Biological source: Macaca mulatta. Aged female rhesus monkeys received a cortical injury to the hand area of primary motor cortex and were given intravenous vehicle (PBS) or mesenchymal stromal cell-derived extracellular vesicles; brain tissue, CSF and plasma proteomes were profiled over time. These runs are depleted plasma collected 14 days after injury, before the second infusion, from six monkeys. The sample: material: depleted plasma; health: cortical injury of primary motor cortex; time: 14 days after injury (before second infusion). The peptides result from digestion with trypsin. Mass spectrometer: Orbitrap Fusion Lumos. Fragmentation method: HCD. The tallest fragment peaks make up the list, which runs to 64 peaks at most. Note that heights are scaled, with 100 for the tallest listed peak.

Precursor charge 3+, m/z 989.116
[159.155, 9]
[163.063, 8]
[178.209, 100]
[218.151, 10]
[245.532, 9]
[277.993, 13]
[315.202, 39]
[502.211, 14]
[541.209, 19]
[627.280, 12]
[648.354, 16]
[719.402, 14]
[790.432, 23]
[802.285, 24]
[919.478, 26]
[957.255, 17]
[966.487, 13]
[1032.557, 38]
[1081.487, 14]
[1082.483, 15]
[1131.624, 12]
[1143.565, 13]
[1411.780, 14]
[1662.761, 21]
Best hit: TC[+57.0215]PDC[+57.0215]PAPTSTDLSSDEVLEAATESLAK
Certainty: 90%
Other candidates: nothing close
Mods: carbamidomethylation on C2 and carbamidomethylation on C5 | Chemical formula: C121H197N31O51S2 | Matched intensity: 40% | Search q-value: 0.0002
Peak assignments: y(10) = 1032.557 | y(9) = 919.478 | b(7) = 802.285 | y(8) = 790.432 | PDC[+57.0215]PA internal = 541.209 | y(6) = 648.354 | y(7) = 719.402 | PTSTD internal = 502.211 | y(11) = 1131.624 | y(2) = 218.151